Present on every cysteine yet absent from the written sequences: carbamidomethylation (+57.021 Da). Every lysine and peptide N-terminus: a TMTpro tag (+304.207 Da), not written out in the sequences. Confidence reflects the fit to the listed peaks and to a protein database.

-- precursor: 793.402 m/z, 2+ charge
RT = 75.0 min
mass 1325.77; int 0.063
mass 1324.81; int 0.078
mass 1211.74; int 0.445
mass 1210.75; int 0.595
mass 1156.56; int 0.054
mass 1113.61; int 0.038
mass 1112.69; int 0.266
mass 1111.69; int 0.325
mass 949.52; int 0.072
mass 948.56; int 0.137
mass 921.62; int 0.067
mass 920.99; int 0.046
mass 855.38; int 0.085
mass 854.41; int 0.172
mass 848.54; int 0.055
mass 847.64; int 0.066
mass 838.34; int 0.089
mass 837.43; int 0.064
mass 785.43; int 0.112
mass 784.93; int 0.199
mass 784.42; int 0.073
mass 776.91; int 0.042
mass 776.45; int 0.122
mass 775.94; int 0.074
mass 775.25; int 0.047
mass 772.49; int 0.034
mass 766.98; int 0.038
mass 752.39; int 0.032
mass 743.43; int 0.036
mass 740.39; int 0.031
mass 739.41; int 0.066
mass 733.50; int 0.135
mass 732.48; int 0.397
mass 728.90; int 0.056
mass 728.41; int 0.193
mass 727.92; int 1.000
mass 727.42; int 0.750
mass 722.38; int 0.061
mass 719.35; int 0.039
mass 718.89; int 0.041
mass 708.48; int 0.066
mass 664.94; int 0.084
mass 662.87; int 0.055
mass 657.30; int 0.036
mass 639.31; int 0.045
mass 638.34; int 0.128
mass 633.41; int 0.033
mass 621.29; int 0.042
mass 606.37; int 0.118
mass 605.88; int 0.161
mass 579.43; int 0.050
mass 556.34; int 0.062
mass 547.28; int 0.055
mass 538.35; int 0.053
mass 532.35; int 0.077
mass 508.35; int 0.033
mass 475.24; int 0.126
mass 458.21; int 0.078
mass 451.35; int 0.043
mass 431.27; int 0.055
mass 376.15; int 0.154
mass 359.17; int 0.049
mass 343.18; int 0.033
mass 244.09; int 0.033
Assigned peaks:
- y3, 376.15
- y4, 475.24
- y5, 638.34
- y6, 739.41
- y7, 854.41
- b2, 532.35
- b3, 633.41
- b4, 732.48
- b5, 847.64
- b6, 948.56
- b7, 1111.69
- b8, 1210.75
- b9, 1324.81
- y2-H2O, 244.09
- y3-NH3, 359.17
- y4-NH3, 458.21
- y5-NH3, 621.29
- y6-NH3, 722.38
- y7-NH3, 837.43
- p-H2O^2, 784.42
- y5 isotope, 639.31
- b4 isotope, 733.50
- y6 isotope, 740.39
- y7 isotope, 855.38
- b6 isotope, 949.52
- b7 isotope, 1112.69
- b8 isotope, 1211.74
- b9 isotope, 1325.77
Possible identities:
#1 NLTVDTYVNEN	confident, 99%
Mods: only the fixed ones; Calculated monoisotopic mass: 1584.7956 Da; Matched intensity: 49%; Cleavages seen: 8 of 10; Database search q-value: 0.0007; Observed mass: 1584.789 Da; Peptide ends: one end was not made by the enzyme; Residues the ladder does not order: N1-L2, E10-N11

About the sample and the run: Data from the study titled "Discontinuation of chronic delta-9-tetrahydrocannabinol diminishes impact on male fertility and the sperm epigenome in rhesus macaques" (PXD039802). Sample: Macaca mulatta. Conditions of this sample: run type: fraction series; material: seminal fluid; mixed conditions: pre-THC, moderate THC, heavy THC and post-discontinuation samples plus pooled reference. Proteins were proteolysed with trypsin. The mass spectrometer used for acquisition was Orbitrap Fusion. Expect fragment mass errors of up to 0.5 m/z.